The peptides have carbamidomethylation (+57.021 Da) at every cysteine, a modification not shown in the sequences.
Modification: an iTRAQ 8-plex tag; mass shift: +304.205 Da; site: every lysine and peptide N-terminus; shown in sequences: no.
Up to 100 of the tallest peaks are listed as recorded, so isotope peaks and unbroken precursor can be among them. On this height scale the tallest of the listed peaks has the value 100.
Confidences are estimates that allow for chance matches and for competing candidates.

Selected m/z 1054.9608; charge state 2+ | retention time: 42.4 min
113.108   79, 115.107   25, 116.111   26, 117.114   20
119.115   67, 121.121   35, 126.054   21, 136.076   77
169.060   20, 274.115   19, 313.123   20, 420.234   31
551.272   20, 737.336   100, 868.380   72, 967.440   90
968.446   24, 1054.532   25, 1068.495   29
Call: DMGEMVTQGQTDAQYM (good, 90%)
Error: -4.6 ppm
Share of listed intensity explained: 89%
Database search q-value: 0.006
Neutral mass: 2107.907 Da
Termini: one end was not made by the enzyme
Marked peaks: 113.108 reporter ion, 115.107 reporter ion, 116.111 reporter ion, 117.114 reporter ion, 119.115 reporter ion, 121.121 reporter ion, 136.076 Imm-Y, 313.123 y2, 420.234 b1, 551.272 b2, 737.336 b4, 868.380 b5, 967.440 b6, 968.446 b6 iso1, 1068.495 b7

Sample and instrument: Protein cleavage by trypsin. MS/MS acquired on Q Exactive.